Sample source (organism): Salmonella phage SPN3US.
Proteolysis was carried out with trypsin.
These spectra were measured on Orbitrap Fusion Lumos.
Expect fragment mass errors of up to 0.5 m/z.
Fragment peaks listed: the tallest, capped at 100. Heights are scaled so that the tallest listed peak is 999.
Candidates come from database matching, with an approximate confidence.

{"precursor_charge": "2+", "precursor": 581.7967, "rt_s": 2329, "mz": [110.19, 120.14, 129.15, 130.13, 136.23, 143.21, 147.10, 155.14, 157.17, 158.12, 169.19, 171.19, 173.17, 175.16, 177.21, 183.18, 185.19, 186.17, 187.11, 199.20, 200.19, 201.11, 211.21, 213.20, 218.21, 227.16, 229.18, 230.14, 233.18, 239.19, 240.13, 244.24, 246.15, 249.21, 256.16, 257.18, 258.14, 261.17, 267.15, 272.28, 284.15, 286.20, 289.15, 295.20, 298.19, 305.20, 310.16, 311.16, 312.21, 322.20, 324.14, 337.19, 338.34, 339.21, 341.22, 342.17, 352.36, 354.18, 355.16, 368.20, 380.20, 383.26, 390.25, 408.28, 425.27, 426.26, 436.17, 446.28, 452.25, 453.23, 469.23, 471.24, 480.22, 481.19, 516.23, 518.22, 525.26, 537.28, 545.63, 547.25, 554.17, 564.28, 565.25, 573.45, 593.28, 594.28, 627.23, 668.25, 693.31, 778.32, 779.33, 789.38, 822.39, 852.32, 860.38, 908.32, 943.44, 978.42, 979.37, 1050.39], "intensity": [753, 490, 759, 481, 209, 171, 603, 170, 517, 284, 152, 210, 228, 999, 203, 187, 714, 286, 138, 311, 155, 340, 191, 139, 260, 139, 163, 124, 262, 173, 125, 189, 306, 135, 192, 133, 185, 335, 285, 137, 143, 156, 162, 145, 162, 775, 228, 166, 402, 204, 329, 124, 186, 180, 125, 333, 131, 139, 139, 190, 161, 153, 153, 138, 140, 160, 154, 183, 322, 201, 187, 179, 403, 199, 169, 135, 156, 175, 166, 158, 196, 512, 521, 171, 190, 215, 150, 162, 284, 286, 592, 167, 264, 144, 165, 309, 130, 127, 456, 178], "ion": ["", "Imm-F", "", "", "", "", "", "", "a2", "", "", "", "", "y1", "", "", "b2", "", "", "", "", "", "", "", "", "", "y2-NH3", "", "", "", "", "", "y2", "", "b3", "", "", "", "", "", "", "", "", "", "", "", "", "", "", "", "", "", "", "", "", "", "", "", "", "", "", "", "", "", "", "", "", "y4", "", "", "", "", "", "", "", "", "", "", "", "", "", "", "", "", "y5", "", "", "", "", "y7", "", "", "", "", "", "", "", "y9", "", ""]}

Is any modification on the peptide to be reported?
No modification to report.

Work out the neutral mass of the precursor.
Taking the proton mass 1.00728 off the m/z and then multiplying by 2 gives 1161.579 Da.

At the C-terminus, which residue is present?
Arginine (R).

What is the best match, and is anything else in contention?
LAAEGQFAEAR, probability 99%

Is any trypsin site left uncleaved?
No site was missed.

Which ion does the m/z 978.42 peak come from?
mz=978.42; ion=y9; description=the last 9 residues (AEGQFAEAR), charge 1+

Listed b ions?
b2 and b3.